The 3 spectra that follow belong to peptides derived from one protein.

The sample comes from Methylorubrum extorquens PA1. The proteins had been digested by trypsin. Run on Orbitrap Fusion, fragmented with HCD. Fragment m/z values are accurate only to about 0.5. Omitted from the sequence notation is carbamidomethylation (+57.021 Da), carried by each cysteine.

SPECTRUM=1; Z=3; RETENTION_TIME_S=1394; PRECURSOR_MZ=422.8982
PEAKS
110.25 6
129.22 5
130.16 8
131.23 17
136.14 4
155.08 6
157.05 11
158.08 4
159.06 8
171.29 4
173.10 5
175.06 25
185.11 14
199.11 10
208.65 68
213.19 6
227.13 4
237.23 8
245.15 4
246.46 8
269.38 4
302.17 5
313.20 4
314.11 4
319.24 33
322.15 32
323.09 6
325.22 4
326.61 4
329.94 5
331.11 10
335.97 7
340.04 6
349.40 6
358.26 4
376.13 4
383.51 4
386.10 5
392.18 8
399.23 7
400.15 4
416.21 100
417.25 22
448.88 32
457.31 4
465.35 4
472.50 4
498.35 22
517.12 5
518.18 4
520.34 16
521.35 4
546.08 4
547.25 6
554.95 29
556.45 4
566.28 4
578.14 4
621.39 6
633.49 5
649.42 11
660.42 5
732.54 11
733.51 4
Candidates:
#1 ALHVVETTPGSR (confident)
Explained peaks: 416.21 [y4+], 208.65 [y4++], 319.24 [y3+], 322.15 [b3+], 175.06 [y1+], 417.25 [y4+ M+1], 520.34 [b5+], 185.11 [b2+], 649.42 [b6+], 157.05 [y1-H2O+ or a2+], 302.17 [y3-NH3+], 325.22 [b6++], 521.35 [b5+ M+1], 245.15 [y2-NH3+]

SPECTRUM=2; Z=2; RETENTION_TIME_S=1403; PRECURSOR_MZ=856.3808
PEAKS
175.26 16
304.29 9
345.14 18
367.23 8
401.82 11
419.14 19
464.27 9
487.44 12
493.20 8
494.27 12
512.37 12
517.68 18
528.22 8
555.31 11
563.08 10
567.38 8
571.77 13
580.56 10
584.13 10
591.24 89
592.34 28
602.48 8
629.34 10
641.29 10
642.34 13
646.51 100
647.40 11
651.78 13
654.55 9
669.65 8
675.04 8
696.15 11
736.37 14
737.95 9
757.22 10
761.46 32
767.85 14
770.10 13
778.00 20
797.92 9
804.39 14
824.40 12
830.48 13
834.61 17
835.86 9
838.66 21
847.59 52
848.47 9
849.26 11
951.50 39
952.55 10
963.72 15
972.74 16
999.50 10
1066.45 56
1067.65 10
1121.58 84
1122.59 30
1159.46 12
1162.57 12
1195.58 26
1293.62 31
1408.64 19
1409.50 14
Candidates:
#1 FRDGDGTSDDEQITR (confident)
Explained peaks: 646.51 [y5+], 591.24 [b5+], 1121.58 [y10+], 1066.45 [b10+], 847.59 [prec-H2O++], 951.50 [b9+], 761.46 [y6+], 1293.62 [y12+], 1122.59 [y10+ M+1], 592.34 [b5+ M+1], 1195.58 [b11+], 1408.64 [y13+], 419.14 [b3+], 175.26 [y1+], 963.72 [y8+], 1409.50 [y13+ M+1], 647.40 [y5+ M+1], 629.34 [y5-NH3+], 952.55 [b9+ M+1], 304.29 [b2+]

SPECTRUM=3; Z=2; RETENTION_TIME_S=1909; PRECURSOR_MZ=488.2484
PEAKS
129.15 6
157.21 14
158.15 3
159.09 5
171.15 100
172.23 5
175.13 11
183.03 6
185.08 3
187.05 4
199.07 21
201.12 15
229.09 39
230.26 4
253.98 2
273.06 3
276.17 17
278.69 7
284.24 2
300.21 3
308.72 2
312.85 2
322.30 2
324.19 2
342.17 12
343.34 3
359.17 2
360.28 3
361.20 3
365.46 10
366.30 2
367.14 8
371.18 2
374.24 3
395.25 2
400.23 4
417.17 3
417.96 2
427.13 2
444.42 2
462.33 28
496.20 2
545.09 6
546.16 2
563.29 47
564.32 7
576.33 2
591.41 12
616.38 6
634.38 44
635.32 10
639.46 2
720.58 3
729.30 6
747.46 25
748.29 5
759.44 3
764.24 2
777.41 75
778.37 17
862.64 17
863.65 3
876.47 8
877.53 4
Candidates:
#1 VVGEETWR (confident)
Explained peaks: 171.15 [a2+], 777.41 [y6+], 462.33 [y3+], 199.07 [b2+], 778.37 [y6+ M+1], 157.21 [y1-H2O+], 591.41 [y4+], 175.13 [y1+], 876.47 [y7+], 159.09 [imm W], 877.53 [y7+ M+1], 361.20 [y2+], 759.44 [y6-H2O+], 496.20 [b5-H2O+]

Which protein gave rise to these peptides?
Alpha-1,4-glucan:maltose-1-phosphate maltosyltransferase (glgE, A0A1S1P9N9).

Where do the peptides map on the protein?
FRDGDGTSDDEQITR (90-104), ALHVVETTPGSR (333-344), VVGEETWR (528-535).

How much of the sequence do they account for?
Out of 1124 residues, 35; that is 3%.